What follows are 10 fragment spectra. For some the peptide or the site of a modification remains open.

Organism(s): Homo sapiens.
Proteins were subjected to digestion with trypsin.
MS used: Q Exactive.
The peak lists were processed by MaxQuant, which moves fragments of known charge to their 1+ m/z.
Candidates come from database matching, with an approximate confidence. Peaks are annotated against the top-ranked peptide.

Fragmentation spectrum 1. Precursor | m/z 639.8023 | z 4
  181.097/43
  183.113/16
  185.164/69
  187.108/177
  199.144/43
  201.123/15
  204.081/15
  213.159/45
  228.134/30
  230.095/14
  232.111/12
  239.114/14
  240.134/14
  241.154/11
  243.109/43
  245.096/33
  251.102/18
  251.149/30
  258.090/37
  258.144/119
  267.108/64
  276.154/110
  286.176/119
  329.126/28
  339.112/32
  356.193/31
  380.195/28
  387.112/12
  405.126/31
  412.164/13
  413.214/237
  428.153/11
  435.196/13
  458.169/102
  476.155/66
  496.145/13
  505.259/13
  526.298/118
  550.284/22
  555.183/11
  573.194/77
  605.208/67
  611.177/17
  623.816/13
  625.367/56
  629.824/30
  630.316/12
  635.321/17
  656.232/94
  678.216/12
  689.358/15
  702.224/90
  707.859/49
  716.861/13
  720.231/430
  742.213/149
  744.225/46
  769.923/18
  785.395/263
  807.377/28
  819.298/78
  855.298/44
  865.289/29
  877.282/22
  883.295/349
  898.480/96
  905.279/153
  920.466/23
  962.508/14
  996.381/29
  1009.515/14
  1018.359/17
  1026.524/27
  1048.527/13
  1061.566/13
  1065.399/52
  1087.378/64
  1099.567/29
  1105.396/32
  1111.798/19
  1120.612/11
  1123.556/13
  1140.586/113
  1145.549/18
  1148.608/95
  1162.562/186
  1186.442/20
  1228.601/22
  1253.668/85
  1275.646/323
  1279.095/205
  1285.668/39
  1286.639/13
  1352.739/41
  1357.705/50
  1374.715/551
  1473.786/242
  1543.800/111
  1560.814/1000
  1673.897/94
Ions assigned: 276.154 [y(2) +EK] | 413.214 [y(3) +H] | 526.298 [y(4) +L] | 625.367 [y(5) +V] | 785.395 [y(6) +C(+57.02)] | 898.480 [y(7) +L] | 1026.524 [y(8) +Q] | 1140.586 [y(9) +N] | 1253.668 [y(10) +L] | 1352.739 [y(11) +V] | 769.923 [y(13)++ +SV] | 245.096 [b(2) +M(+15.99)P] | 405.126 [b(3) +C(+57.02)] | 476.155 [b(4) +A] | 605.208 [b(5) +E] | 742.213 [b(6) +D(+21.98)] | 905.279 [b(7) +Y] | 1018.359 [b(8) +L] | 1105.396 [b(9) +S] | 258.144 [y(2)-H2O] | 1009.515 [y(8)-NH3] | 505.259 [y(8)-NH3++] | 1123.556 [y(9)-NH3] | 181.097 [b(2)-CH4SO] | 387.112 [b(3)-H2O] | 412.164 [b(4)-CH4SO] | 678.216 [b(6)-CH4SO] | 1087.378 [b(9)-H2O] | 1186.442 [b(10)-H2O] | 877.282 [a(7)] | 286.176 [internal SVV] | 329.126 [internal PC(+57.02)A] | 356.193 [internal LNQ] | 380.195 [internal LHE] | 458.169 [internal PC(+57.02)AE]
Best match: M(+15.99)PC(+57.02)AEDYLSVVLNQLC(+57.02)VLHEK plus a sodium ion in place of a proton (+21.982 Da), site not determined
Reliability: likely
Not ruled out: MP(+15.99)C(+57.02)AEDYLSVVLNQLC(+57.02)VLHEK with a sodium ion in place of a proton (+21.982 Da) (unlocalised) (long shot)
The peaks do not settle the modification site.
Protein's organism: Homo sapiens

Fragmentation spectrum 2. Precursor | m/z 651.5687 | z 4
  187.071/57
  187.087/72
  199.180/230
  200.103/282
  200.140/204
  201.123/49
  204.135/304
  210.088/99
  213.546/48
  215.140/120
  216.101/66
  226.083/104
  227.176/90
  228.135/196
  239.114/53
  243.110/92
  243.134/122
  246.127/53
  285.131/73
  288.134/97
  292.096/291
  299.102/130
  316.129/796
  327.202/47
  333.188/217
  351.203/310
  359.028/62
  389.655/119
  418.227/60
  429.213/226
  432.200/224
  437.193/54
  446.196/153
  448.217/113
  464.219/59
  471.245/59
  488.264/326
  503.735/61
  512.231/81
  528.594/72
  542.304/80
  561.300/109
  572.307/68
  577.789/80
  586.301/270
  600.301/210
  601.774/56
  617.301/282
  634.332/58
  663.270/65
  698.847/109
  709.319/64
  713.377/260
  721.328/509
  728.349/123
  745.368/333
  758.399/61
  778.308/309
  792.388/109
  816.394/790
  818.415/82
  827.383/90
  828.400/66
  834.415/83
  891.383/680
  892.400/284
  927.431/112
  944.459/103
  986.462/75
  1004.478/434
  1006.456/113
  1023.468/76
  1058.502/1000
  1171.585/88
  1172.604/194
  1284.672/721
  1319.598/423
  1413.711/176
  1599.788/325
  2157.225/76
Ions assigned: 204.135 [y(2) +GK] | 351.203 [y(3) +F] | 488.264 [y(4) +H] | 617.301 [y(5) +E] | 745.368 [y(6) +Q] | 816.394 [y(7) +A] | 944.459 [y(8) +Q] | 1058.502 [y(9) +N] | 1171.585 [y(10) +L] | 586.301 [y(10)++] | 1284.672 [y(11) +L] | 1413.711 [y(12) +E] | 1599.788 [y(13) +W] | 292.096 [b(2) +(+57.02)-SM(+15.99)] | 663.270 [b(6)] | 778.308 [b(7) +D] | 389.655 [b(7)++] | 891.383 [b(8) +L] | 446.196 [b(8)++] | 1004.478 [b(9) +I] | 1319.598 [b(11) +WE] | 728.349 [y(6)-NH3] | 927.431 [y(8)-NH3] | 464.219 [y(8)-NH3++] | 577.789 [y(10)-NH3++] | 634.332 [y(11)-NH3++] | 698.847 [y(12)-NH3++] | 437.193 [b(8)-H2O++] | 986.462 [b(9)-H2O] | 199.180 [internal LI-CO] | 200.103 [internal QA] | 200.140 [internal LN-CO] | 215.140 [internal EL-CO] | 227.176 [internal LI] | 228.135 [internal LN] | 243.110 [internal NQ] | 243.134 [internal EL] | 288.134 [internal WE-CO] | 316.129 [internal WE] | 429.213 [internal IWE] | 471.245 [internal EDLI]
Best match: (+57.02)-SM(+15.99)GGKEDLIWELLNQAQEHFGK
Reliability: toss-up
Not ruled out: SM(+15.99)GGK(+57.02)EDLIWELLNQAQEHFGK (long shot); SM(+15.99)GGKE(+57.02)DLIWELLNQAQEHFGK (long shot)
The peaks do not settle the modification site.

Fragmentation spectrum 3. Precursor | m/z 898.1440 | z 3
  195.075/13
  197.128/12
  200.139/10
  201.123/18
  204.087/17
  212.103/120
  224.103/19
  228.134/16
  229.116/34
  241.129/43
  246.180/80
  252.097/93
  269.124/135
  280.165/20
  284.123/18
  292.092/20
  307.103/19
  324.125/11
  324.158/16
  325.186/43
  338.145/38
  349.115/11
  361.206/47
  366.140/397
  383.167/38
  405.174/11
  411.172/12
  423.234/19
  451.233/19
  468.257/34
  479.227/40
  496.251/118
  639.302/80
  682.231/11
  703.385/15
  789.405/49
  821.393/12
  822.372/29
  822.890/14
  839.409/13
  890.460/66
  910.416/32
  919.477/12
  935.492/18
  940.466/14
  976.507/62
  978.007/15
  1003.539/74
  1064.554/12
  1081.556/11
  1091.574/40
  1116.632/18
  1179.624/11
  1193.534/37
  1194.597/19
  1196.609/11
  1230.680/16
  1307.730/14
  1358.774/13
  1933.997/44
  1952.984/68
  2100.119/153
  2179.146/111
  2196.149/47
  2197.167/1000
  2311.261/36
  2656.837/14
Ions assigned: 246.180 [y(2) +VK] | 361.206 [y(3) +D] | 789.405 [y(7)] | 890.460 [y(8) +T] | 1003.539 [y(9) +L] | 1116.632 [y(10) +I] | 1230.680 [y(11) +N] | 1358.774 [y(12) +K] | 2100.119 [y(19)] | 2197.167 [y(20) +P] | 269.124 [b(2) +(+57.02)-NP] | 383.167 [b(3) +N] | 496.251 [b(4) +L] | 2179.146 [y(20)-H2O] | 252.097 [b(2)-NH3] | 366.140 [b(3)-NH3] | 479.227 [b(4)-NH3] | 241.129 [a(2)] | 468.257 [a(4)] | 200.139 [internal NL-CO] | 201.123 [internal TV] | 212.103 [internal PN] | 228.134 [internal NL] | 229.116 [internal ID] | 325.186 [internal PNL] | 639.302 [internal PPETVD]
Best match: (+57.02)-NPNLPPETVDSLKNILTSNNIDVK
Reliability: toss-up

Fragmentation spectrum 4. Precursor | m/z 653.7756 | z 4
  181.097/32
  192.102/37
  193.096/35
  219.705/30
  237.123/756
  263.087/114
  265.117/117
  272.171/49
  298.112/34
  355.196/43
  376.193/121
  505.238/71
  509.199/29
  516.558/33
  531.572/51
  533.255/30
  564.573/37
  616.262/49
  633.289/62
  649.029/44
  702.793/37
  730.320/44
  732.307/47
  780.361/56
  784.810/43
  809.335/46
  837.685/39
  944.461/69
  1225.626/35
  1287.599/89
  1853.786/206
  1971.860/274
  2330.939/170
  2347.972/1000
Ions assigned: 376.193 [y(3) +SNR] | 505.238 [y(4) +E] | 633.289 [y(5) +Q] | 780.361 [y(6) +F] | 809.335 [y(13)++] | 1971.860 [y(16) +PEK] | 2347.972 [y(19) +C(+57.02)SE] | 837.685 [y(20)+++ +Y] | 265.117 [b(2) +TY] | 616.262 [y(5)-NH3] | 2330.939 [y(19)-NH3] | 237.123 [a(2)] | 355.196 [internal PEK]
Best match: TYC(+57.02)SEPEKVDKDNEDFQESNR, carrying a sodium ion in place of a proton (+21.982 Da) at an undetermined site
Reliability: toss-up

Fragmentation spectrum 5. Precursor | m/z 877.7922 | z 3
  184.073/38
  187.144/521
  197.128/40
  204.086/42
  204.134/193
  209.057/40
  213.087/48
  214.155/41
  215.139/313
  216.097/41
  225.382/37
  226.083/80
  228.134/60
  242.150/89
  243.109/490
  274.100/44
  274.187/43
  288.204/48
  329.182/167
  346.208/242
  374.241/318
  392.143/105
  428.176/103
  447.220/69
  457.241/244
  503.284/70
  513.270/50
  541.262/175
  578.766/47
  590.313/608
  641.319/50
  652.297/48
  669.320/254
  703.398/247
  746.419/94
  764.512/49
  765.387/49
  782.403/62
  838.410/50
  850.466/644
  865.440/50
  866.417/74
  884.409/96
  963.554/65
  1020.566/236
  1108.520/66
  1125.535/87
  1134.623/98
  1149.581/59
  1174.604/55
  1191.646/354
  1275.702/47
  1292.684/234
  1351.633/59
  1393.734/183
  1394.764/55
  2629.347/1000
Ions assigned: no assignments
Best match: no confident match

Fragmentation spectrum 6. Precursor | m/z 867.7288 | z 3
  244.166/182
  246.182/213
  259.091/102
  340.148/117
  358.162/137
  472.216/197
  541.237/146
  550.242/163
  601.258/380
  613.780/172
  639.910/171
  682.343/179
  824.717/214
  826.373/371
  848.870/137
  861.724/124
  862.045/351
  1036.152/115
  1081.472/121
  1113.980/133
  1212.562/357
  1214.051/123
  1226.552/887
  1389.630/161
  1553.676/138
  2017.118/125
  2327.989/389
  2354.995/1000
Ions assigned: 246.182 [y(2) +VK] | 1226.552 [y(11)] | 613.780 [y(11)++] | 1389.630 [y(12) +Y] | 824.717 [y(21)+++] | 472.216 [b(4)] | 601.258 [b(5) +E] | 826.373 [b(7) +PQ] | 550.242 [b(9)++ +WS] | 1212.562 [b(10) +L] | 848.870 [b(14)++] | 1113.980 [b(19)++] | 1081.472 [b(9)-H2O] | 541.237 [b(9)-H2O++] | 861.724 [p-H2O+++] | 862.045 [p-NH3+++] | 259.091 [internal EE] | 340.148 [internal EEV-H2O] | 358.162 [internal EEV]
Best match: ERADEPQWSLYPSDSQVSEEVK, carrying a sodium ion in place of a proton (+21.982 Da) at an undetermined site
Reliability: toss-up

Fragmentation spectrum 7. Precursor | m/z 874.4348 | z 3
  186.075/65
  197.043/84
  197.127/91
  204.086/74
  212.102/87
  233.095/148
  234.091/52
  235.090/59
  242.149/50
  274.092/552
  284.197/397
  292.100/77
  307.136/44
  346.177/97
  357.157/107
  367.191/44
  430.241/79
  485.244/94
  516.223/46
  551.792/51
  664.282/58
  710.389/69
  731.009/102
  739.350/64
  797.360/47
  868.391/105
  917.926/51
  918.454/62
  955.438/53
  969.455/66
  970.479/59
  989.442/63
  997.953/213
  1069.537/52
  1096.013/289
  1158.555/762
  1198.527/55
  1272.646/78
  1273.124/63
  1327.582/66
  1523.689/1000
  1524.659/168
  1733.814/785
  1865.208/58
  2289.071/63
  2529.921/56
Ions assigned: 430.241 [y(4)] | 739.350 [y(6) +H(+57.02)D] | 1198.527 [y(10)] | 1327.582 [y(11) +E] | 664.282 [y(11)++] | 1523.689 [y(13) +PV] | 1733.814 [y(15) +PL] | 917.926 [y(16)++ +T] | 997.953 [y(17)++ +C(+57.02)] | 1096.013 [y(19)++ +PV] | 284.197 [b(3) +GLL] | 2289.071 [b(20)] | 989.442 [y(17)-NH3++] | 197.127 [internal PV] | 357.157 [internal PVC(+57.02)]
Best match: GLLFPVC(+57.02)TPLPVEGELC(+57.02)H(+57.02)DPASR
Reliability: toss-up
Not ruled out: GLLFPVC(+57.02)TPLPVEGE(+57.02)LC(+57.02)HDPASR (long shot); GLLFPVC(+57.02)TPLPVEGELC(+57.02)HD(+57.02)PASR (long shot)
The peaks do not settle the modification site.

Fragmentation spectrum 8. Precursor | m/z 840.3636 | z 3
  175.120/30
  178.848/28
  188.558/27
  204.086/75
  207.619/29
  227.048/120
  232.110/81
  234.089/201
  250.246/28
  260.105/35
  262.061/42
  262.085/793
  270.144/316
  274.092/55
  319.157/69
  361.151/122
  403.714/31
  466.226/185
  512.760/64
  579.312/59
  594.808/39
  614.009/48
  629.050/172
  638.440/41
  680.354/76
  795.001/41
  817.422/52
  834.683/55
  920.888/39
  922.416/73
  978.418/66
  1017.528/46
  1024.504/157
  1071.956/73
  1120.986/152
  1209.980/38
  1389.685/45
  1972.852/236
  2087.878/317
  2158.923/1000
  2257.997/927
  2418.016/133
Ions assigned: 319.157 [y(3) +GDK] | 466.226 [y(4) +F] | 579.312 [y(5) +L] | 680.354 [y(6) +T] | 817.422 [y(7) +H] | 1017.528 [y(9) +SL] | 922.416 [y(16)++] | 1972.852 [y(17) +E] | 2087.878 [y(18) +D] | 2158.923 [y(19) +A] | 2257.997 [y(20) +V] | 2418.016 [y(21) +C(+57.02)] | 262.085 [b(2) +TC(+57.02)] | 361.151 [b(3) +V] | 978.418 [y(17)-NH3++] | 1120.986 [y(20)-NH3++] | 234.089 [a(2)] | 834.683 [p-NH3+++] | 232.110 [internal C(+57.02)V-CO] | 260.105 [internal C(+57.02)V]
Best match: TC(+57.02)VADESAENC(+57.02)DKSLHTLFGDK + a sodium ion in place of a proton (+21.982 Da) (site open)
Reliability: very likely
Protein's organism: Homo sapiens

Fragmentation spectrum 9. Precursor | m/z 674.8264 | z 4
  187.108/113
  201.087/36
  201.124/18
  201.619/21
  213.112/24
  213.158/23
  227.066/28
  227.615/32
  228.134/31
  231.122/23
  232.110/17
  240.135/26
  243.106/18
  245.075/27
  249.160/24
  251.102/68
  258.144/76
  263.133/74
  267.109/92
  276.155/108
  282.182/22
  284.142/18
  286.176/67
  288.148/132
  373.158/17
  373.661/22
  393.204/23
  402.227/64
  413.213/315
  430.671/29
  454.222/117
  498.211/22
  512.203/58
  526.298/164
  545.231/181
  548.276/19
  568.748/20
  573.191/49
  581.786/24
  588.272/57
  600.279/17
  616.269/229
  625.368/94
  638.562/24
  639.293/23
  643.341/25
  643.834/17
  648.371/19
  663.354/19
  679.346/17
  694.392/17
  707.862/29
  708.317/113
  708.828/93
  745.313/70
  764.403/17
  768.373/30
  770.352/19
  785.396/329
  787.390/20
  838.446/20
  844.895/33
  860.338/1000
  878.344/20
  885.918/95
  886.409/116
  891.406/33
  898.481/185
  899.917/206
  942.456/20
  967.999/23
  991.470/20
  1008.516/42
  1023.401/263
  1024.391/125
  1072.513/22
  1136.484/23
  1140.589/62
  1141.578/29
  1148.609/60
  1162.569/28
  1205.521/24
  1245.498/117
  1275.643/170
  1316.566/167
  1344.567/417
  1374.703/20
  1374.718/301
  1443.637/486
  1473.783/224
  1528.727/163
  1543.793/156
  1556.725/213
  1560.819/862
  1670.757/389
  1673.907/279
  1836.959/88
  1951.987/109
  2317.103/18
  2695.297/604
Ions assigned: no assignments
Best match: none found

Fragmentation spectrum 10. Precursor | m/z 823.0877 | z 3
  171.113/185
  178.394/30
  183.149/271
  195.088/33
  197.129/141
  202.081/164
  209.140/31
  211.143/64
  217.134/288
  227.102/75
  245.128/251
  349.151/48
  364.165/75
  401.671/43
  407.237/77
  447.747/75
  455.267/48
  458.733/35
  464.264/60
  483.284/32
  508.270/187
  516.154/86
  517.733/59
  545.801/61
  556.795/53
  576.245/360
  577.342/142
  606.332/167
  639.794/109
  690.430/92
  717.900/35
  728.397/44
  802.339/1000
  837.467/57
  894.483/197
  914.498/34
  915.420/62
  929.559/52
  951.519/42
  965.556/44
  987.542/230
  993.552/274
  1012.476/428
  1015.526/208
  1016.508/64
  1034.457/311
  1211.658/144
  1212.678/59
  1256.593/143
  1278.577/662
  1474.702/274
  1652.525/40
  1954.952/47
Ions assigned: no assignments
Best match: no reliable match